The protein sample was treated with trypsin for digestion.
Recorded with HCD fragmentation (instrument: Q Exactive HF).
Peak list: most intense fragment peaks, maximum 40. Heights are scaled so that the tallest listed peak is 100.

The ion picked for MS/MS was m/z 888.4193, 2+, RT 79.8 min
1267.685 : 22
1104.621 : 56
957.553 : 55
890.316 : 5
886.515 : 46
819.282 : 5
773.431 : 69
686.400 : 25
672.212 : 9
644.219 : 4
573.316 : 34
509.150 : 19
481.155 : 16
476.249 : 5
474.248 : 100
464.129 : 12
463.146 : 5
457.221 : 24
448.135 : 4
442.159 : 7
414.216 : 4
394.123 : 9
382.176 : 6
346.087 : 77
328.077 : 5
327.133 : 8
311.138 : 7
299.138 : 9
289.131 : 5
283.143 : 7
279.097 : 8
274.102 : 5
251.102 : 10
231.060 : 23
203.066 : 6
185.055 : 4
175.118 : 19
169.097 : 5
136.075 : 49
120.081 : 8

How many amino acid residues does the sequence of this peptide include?
15 residues.

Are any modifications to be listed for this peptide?
No modifications to list.

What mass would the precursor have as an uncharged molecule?
Subtract 1.00728 from the m/z and multiply the result by 2: 1774.824 Da.

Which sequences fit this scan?
DDDYYFALSLVPAMR
Confidence: 99%

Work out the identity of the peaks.
y1 (175.118), y4 (474.248), y5 (573.316), y6 (686.400), y7 (773.431), y8 (886.515), y9 (957.553), y10 (1104.621), y11 (1267.685), b2 (231.060), b3 (346.087), b4 (509.150), b5 (672.212), b6 (819.282), b7 (890.316), y2-NH3 (289.131), y4-NH3 (457.221), b3-H2O (328.077), a2 (203.066), a4 (481.155), a5 (644.219), PA internal (169.097), DY-CO internal (251.102), DY internal (279.097), YF-CO internal (283.143), YY-CO internal (299.138), YF internal (311.138), YY internal (327.133), YFA internal (382.176), DDY internal (394.123), DYY internal (442.159), imm F (120.081), imm Y (136.075)

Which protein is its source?
SD16942p (BEAF-32-RA, D0IQ89), residues 261 to 275; the same sequence is also encoded elsewhere (other genes: 1).

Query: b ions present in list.
b2, b3, b4, b5, b6 and b7.